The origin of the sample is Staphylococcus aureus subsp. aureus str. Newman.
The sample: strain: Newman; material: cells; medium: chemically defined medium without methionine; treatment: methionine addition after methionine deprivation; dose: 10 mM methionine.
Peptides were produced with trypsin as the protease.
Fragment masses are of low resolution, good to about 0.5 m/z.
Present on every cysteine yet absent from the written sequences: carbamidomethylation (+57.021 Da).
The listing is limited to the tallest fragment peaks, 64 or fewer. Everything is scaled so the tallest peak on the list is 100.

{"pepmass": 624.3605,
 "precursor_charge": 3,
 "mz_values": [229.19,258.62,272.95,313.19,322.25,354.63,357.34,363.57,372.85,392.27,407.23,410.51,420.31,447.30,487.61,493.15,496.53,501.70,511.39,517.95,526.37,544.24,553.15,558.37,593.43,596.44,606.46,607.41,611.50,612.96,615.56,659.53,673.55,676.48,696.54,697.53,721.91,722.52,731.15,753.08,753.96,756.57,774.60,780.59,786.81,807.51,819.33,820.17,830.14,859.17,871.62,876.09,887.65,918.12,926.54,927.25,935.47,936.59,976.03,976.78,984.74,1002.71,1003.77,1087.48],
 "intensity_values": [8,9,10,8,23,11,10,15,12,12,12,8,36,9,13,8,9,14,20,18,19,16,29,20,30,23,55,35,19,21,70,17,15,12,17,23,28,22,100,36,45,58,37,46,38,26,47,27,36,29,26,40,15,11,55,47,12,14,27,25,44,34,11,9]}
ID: VLVPLAYIDLDEYVLK[Label:13C(6)15N(2)] [50%] / VIVPLAYIDLDEYVLK[Label:13C(6)15N(2)] [50%]
Peak labels (best match): 493.15 = b9++ or y8-H2O++, 558.37 = y9++, 593.43 = b6, 659.53 = y5, 753.08 = b13++, 756.57 = b7, 774.60 = y6, 780.59 = y13++, 830.14 = y14++, 859.17 = b15++, 887.65 = y7, 984.74 = b9, 1002.71 = y8, 1003.77 = y8 isotope